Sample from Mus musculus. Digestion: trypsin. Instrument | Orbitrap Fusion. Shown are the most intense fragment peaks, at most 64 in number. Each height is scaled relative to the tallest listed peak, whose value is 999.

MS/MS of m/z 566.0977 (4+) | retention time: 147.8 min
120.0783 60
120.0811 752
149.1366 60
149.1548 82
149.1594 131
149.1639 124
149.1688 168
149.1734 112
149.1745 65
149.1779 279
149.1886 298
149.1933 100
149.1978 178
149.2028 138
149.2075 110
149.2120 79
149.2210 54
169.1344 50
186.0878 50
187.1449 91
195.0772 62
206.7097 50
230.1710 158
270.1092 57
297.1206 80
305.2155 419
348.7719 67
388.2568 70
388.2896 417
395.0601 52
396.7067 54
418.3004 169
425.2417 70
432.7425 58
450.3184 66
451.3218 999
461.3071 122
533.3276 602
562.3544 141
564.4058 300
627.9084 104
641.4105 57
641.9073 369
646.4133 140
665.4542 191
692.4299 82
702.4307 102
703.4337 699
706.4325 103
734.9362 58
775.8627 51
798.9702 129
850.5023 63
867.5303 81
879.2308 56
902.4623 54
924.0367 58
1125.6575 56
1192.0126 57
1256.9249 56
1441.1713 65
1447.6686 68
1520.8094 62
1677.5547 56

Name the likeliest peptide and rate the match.
1. [TMTpro]-LDLGFK[TMTpro]EGQTIK[TMTpro] | very strong, 99%

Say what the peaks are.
[(120.0811, "F immonium"), (186.0878, "int. GQ"), (305.2155, "intact tag"), (388.2568, "y4-H2O++"), (418.3004, "b1"), (451.3218, "y1"), (533.3276, "b2"), (562.3544, "int. K[TMTpro]E"), (564.4058, "y2"), (641.9073, "b6++"), (646.4133, "b3"), (665.4542, "y3"), (703.4337, "b4"), (706.4325, "b7++"), (734.9362, "b8++"), (798.9702, "b9++"), (850.5023, "b5")]

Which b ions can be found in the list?
b1, b2, b3, b4, b5, b6, b7, b8 and b9.

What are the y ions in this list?
y1, y2 and y3.

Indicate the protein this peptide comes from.
Adaptin ear-binding coat-associated protein 1 (Necap1, Q9CR95), residues 149 to 160.